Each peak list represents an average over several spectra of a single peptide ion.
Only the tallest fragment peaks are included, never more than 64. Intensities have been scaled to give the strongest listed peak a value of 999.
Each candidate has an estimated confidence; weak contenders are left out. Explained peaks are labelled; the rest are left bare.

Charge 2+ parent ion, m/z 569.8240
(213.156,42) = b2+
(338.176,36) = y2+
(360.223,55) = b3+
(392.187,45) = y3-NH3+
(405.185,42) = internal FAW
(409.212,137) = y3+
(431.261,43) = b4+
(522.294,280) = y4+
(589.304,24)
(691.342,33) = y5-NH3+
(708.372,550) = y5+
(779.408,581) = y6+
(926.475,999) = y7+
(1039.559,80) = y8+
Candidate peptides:
* VIFAWLAYR [99%]
Elemental formula: C58H83N13O11

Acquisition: Sample from Zea mays. Fragmentation method: CID.